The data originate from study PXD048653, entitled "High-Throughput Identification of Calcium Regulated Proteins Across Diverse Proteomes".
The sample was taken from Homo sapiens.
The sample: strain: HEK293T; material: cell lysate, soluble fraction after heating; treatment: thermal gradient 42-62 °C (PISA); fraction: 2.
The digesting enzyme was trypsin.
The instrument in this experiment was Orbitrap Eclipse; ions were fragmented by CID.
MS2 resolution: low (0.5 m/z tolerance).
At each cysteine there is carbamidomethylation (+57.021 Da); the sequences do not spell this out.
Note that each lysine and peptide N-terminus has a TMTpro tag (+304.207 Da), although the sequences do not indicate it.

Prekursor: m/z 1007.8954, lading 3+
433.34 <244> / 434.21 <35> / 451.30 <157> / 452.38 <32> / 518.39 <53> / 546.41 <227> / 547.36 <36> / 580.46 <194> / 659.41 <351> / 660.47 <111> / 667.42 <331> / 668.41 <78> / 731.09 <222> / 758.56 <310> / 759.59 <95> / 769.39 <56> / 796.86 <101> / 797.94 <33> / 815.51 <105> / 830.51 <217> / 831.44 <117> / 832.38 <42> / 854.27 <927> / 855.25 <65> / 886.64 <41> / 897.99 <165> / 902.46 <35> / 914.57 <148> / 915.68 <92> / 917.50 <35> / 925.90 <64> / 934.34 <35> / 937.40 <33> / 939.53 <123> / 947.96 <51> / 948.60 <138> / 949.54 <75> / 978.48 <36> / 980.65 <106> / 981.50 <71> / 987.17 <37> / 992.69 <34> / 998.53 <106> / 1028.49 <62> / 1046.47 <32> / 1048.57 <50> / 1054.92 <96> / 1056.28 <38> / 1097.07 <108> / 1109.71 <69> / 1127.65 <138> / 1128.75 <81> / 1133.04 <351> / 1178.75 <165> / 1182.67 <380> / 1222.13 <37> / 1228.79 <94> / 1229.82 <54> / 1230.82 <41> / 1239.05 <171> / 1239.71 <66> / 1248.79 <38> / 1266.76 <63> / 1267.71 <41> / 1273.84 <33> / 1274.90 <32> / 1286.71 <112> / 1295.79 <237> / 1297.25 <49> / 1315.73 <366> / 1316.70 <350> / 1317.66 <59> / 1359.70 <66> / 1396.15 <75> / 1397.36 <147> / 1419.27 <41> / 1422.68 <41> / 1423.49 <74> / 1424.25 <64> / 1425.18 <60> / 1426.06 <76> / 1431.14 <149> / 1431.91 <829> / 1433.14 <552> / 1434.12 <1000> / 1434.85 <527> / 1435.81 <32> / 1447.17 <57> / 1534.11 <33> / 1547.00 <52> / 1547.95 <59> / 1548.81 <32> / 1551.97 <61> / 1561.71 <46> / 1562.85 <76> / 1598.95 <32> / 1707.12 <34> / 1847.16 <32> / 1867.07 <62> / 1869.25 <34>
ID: QLIVGVNKMDSTEPAYSEK [high, 99%]
PTMs: only the fixed ones; Chemical formula: C115[13C]21H224N26[15N]6O41S; Precursor error: -1.0 ppm; Intensity explained: 50%; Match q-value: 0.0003; Precursor neutral mass: 3020.664 Da; Residues whose order the peaks leave open: N7-K8, P14-A15, E18-K19
Marked peaks: 580.46 y2 +EK, 667.42 y3 +S, 830.51 y4 +Y, 998.53 y6 +PA, 1127.65 y7 +E, 1228.79 y8 +T, 1315.73 y9 +S, 1561.71 y11 +MD, 1054.92 y13 2+ +NK, 1133.04 y15 2+ +GV, 1239.05 y17 2+ +IV, 433.34 b1 +Q, 546.41 b2 +L, 659.41 b3 +I, 758.56 b4 +V, 815.51 b5 +G, 914.57 b6 +V, 731.09 b8 2+ +NK, 796.86 b9 2+ +M, 1707.12 b10 +D, 854.27 b10 2+, 897.99 b11 2+ +S, 1097.07 b15 2+, 980.65 y6-H2O, 1109.71 y7-H2O, 518.39 a2, 886.64 a6, 451.30 y1 or y5 2+, 939.53 b12-H2O 2+ or b12-NH3 2+, 434.21 b1 iso1, 547.36 b2 iso1, 660.47 b3 iso1, 668.41 y3 iso1, 759.59 b4 iso1, 831.44 y4 iso1, 915.68 b6 iso1, 981.50 y6-H2O iso1, 1128.75 y7 iso1, 1229.82 y8 iso1, 1316.70 y9 iso1